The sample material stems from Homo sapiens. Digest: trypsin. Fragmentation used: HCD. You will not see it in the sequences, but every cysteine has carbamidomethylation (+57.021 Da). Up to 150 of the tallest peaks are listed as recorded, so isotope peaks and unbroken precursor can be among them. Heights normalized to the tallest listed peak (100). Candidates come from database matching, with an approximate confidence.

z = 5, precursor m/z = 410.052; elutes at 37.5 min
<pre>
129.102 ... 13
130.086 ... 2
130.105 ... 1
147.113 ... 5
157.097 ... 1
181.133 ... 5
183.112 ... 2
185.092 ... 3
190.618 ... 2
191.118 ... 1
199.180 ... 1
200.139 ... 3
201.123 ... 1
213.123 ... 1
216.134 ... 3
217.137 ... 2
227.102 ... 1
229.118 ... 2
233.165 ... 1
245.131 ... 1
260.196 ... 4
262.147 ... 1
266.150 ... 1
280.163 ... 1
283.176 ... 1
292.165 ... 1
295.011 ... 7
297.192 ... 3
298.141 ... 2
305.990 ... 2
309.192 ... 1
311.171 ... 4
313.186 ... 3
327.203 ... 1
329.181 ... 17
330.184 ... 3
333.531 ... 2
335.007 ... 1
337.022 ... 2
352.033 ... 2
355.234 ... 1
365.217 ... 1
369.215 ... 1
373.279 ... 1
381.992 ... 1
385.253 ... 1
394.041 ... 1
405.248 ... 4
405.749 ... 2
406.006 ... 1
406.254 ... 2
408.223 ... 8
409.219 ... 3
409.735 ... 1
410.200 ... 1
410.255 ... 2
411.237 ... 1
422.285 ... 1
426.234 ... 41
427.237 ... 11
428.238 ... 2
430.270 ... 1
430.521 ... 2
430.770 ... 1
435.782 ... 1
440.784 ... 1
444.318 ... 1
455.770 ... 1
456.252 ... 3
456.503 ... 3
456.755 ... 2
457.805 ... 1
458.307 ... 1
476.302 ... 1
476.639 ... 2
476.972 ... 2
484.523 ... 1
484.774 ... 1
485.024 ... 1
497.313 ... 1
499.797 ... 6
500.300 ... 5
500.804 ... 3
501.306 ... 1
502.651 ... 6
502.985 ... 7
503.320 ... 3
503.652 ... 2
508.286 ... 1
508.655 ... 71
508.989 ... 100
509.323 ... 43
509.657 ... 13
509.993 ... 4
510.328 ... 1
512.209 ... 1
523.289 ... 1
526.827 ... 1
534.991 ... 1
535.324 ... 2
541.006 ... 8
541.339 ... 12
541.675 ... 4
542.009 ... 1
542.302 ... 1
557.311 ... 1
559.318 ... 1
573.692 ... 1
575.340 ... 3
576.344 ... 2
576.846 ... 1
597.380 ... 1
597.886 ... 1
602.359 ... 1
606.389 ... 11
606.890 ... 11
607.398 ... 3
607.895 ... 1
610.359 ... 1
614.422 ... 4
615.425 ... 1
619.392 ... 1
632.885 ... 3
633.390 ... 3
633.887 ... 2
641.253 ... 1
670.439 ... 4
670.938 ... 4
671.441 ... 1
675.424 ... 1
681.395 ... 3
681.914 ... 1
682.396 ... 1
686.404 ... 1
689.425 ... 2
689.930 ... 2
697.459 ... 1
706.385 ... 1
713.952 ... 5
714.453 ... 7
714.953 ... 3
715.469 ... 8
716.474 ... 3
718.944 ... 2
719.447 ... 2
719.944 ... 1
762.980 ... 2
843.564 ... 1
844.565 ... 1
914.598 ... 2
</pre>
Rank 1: KAEPPPSKPTVAKTGLALIK
Confidence in the match: confident
Mods: none; Molecular formula: C94H164N24O26; Theoretical neutral mass: 2045.2249 Da; Cleavages seen: 15 of 19; Species: Homo sapiens; Precursor neutral mass: 2045.224 Da
Marked peaks: 508.99 y15^3 iso1, 508.66 y15^3, 509.32 y15^3 iso2, 426.23 b4, 329.18 b3, 129.10 y1-H2O, 509.66 y15^3 iso3, 541.34 y16^3 iso1, 606.39 y12^2, 427.24 b4 iso1, 606.89 y12^2 iso1, 715.47 y7, 541.01 y16^3, 408.22 b4-H2O, 714.45 y14^2 iso1, 713.95 y14^2, 147.11 y1, 541.68 y16^3 iso2, 311.17 b3-H2O, 670.94 y13^2 iso1, 260.20 y2, 614.42 y6, 670.44 y13^2, 200.14 b2, 330.18 b3 iso1, 716.47 y7 iso1, 714.95 y14^2 iso2, 313.19 PSK internal, 216.13 SK internal, 185.09 PS internal, 130.09 y1-NH3, 428.24 b4 iso2, 298.14 AEP internal, 914.60 y9, 183.11 b2-NH3, 476.64 y14^3 iso1, 476.97 y14^3 iso2, 373.28 y3, 201.12 TV internal, 457.81 y9^2, 843.56 y8, 458.31 y9^2 iso1, 422.29 y8^2, 444.32 y4, 671.44 y13^2 iso2, 542.01 y16^3 iso3, 615.43 y6 iso1, 262.15 b5^2, 610.36 PSKPTV internal, 157.10 PS-CO internal, 508.29 b10-H2O^2, 309.19 KPT-H2O internal, 227.10 EP internal, 597.38 y12-H2O^2, 476.30 y14^3, 130.11 y1-H2O iso1, 523.29 b5, 292.17 PPP internal, 597.89 y12-H2O^2 iso1, 369.22 PTVA internal, 355.23 GLAL internal, 697.46 y7-H2O, 844.57 y8 iso1, 327.20 KPT internal